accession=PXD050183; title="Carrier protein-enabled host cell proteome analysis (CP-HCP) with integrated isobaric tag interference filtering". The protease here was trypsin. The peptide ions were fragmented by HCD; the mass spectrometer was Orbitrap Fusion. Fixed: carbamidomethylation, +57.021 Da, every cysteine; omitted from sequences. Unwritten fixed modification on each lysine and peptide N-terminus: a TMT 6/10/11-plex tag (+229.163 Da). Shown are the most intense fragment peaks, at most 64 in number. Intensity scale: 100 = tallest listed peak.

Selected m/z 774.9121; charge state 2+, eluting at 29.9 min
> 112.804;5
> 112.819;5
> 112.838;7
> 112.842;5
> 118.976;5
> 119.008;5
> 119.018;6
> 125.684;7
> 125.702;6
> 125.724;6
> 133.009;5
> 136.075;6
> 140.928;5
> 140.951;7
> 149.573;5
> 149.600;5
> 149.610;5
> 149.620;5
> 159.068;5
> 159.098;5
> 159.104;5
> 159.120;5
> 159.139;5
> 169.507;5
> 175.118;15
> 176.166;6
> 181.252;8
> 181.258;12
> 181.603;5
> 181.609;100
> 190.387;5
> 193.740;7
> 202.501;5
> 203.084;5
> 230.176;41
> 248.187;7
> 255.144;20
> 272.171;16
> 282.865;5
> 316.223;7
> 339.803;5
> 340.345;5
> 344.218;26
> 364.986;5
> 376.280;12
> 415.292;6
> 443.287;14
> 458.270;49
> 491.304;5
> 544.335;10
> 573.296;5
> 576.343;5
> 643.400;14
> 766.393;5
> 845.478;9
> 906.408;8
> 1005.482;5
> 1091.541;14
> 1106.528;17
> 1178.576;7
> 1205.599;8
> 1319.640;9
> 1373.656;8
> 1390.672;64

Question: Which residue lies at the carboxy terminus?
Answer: That is arginine (R).

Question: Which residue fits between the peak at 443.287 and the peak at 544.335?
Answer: Observed difference: 101.048. Matching residue: threonine (T). Residue mass: 101.048.

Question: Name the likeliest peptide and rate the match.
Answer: {"NVTVMAMDSVPR": "confident"}

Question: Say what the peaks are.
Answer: y(1) 175.118, y(2)-NH3 255.144, y(2) 272.171, a(1) 316.223, b(1) 344.218, a(2) 415.292, b(2) 443.287, y(4) 458.270, b(3) 544.335, y(5) 573.296, b(4) 643.400, prec-NH3²⁺ 766.393, b(6) 845.478, y(8) 906.408, y(9) 1005.482, b(8) 1091.541, y(10) 1106.528, b(9) 1178.576, y(11) 1205.599

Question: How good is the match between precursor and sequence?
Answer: Since the calculated m/z is 774.9074, the error works out to +6.0 ppm.

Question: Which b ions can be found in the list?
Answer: b1, b2, b3, b4, b6, b8 and b9.

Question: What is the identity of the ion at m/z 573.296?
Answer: The peak at m/z 573.296 belongs to y(5), i.e. the last 5 residues (DSVPR), charge 1+.

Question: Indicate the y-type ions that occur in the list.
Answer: y1, y2, y4, y5, y8, y9, y10 and y11.